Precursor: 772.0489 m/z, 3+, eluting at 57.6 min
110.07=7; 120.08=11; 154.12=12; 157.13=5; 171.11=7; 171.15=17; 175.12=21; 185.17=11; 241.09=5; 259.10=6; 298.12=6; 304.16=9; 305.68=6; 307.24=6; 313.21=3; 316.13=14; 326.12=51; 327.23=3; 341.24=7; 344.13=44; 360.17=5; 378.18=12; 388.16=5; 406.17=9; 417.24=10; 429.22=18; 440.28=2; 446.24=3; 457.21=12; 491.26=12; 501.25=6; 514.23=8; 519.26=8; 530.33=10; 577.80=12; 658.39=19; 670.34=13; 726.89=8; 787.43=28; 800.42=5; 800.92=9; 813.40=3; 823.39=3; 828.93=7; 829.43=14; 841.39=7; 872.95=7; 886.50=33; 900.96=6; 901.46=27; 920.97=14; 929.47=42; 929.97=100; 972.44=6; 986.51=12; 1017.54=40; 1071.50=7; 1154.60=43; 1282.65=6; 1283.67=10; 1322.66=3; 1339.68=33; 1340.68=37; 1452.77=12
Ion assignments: 175.12 [y1 +R]; 304.16 [y2 +E]; 417.24 [y3 +L]; 530.33 [y4 +L]; 658.39 [y5 +Q]; 787.43 [y6 +E]; 886.50 [y7 +V]; 1017.54 [y8 +M]; 1154.60 [y9 +H]; 577.80 [y9^2]; 1282.65 [y10 +Q]; 1339.68 [y11 +G]; 670.34 [y11^2]; 1452.77 [y12 +L]; 726.89 [y12^2]; 800.42 [y13^2 +F]; 828.93 [y14^2 +G]; 900.96 [y16^2 +GS]; 929.47 [y17^2 +G]; 344.13 [b3 +C(pyrocam)TV]; 457.21 [b4 +I]; 514.23 [b5 +G]; 1322.66 [y11-17]; 326.12 [b3-18]; 316.13 [a3]; 429.22 [a4]; 171.11 [int(IG)]; 259.10 [int(GGSG)]; 446.24 [int(FLGQ)]; 110.07 [immonium H]; 120.08 [immonium F]; 1340.68 [y11 isotope]
Sequence: C(pyrocam)TVIGGSGFLGQHMVEQLLER
How sure: 70%

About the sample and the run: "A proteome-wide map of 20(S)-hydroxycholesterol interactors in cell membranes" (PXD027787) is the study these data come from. Sampled organism(s): Mus musculus. Conditions of this sample: strain: NIH3T3; material: cell lysate; extract: biotinylated 20(S)-hydroxycholesterol probe pulldown. Enzyme: trypsin. Precursors were fragmented using HCD.